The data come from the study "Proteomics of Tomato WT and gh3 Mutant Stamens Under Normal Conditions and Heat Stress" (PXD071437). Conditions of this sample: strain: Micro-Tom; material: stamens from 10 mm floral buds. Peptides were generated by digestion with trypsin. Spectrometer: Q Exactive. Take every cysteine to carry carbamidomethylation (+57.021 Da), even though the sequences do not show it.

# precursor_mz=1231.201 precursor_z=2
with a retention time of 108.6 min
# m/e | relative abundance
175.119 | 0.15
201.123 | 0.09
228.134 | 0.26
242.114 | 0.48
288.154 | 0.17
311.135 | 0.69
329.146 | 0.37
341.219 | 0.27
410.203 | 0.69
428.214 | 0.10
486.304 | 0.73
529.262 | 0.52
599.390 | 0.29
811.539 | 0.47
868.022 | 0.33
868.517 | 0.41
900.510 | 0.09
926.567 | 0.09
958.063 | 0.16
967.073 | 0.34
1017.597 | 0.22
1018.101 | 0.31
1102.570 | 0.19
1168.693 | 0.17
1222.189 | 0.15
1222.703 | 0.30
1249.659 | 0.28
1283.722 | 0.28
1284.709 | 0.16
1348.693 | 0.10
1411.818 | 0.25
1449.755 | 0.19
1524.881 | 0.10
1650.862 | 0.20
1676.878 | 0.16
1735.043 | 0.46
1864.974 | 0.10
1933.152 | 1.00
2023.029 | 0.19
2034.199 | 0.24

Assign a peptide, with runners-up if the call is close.
[+42.0106]-AGASVTPTPLLKDELDIVIPTIR - 99%

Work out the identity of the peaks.
1933.15 is y17; 486.30 is y4; 410.20 is b5-H2O; 311.14 is b4-H2O; 529.26 is b6; 242.11 is b3; 811.54 is y7; 1735.04 is y15; 868.52 is y15²⁺ iso1; 329.15 is b4; 967.07 is y17²⁺; 868.02 is y15²⁺; 1018.10 is y18²⁺ iso1; 599.39 is y5; 1283.72 is y11; 1411.82 is y12; 2034.20 is y18; 1017.60 is y18²⁺; 1650.86 is b16; 288.15 is SVT internal; 1168.69 is y10; 958.06 is y17-H2O²⁺; 175.12 is y1; 1222.19 is parent-H2O²⁺; 428.21 is b5; 926.57 is y8; 201.12 is VT internal
Likely interfering peptide: AGVLVGTGMGGLTVFSDGVQNLIEK [z=2] - 228.13 is b3; 341.22 is b4; 900.51 is y8; 1102.57 is y10; 1449.76 is y13; 1676.88 is y16; 2023.03 is y20